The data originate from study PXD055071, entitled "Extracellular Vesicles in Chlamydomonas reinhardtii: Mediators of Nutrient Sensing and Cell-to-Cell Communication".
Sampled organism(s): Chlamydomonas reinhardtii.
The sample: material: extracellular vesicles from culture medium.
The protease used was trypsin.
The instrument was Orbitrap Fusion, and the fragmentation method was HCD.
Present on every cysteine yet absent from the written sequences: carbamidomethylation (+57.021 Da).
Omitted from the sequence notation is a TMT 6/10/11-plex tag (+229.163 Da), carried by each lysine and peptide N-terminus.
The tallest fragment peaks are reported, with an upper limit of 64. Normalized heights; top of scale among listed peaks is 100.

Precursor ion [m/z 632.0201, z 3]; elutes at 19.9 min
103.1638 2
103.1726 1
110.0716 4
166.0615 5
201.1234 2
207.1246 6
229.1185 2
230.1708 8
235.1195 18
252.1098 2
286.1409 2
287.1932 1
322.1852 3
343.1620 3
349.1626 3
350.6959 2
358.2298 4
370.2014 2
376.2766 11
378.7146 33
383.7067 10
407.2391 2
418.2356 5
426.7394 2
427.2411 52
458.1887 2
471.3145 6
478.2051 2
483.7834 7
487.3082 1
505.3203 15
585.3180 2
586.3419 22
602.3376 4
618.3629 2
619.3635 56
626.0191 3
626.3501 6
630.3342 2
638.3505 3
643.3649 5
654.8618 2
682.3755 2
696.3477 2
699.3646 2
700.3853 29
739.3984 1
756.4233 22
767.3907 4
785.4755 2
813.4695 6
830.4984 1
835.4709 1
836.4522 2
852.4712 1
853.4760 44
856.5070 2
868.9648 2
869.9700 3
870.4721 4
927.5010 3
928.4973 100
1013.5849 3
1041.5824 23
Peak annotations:
- 376.2766: y1
- 505.3203: y2
- 619.3635: y3
- 756.4233: y4
- 378.7146: y4^2
- 853.4760: y5
- 427.2411: y5^2
- 483.7834: y6^2
- 626.3501: y9^2
- 654.8618: y10^2
- 287.1932: b1
- 358.2298: b2
- 471.3145: b3
- 586.3419: b4
- 643.3649: b5
- 700.3853: b6
- 813.4695: b7
- 928.4973: b8
- 1041.5824: b9
- 638.3505: b11^2
- 487.3082: y2-H2O
- 602.3376: y3-NH3
- 739.3984: y4-NH3
- 370.2014: y4-NH3^2
- 835.4709: y5-H2O
- 836.4522: y5-NH3
- 418.2356: y5-H2O^2
- 682.3755: b6-H2O
- 785.4755: a7
- 1013.5849: a9
- 626.0191: precursor-H2O^3
- 201.1234: internal LD-CO
- 207.1246: internal PH-CO
- 229.1185: internal LD
- 235.1195: internal PH
- 252.1098: internal HN
- 286.1409: internal LDG
- 343.1620: internal LDGG
- 349.1626: internal PHN
- 478.2051: internal PHNE
- 110.0716: H immonium
- 230.1708: intact tag
Call: GALDGGLDIPHNEK
Match confidence: 99%
PTMs: only the fixed ones
Elemental formula: C77[13C]8H138N20[15N]2O26
Calculated mass: 1893.0362 Da
Error: +1.2 ppm
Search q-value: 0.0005
From protein: Large ribosomal subunit protein uL18 C-terminal eukaryotes domain-containing protein (CHLRE_14g621450v5, A8HP55)
Location: 165-178
Organism: Chlamydomonas reinhardtii
Residues the ladder does not order: none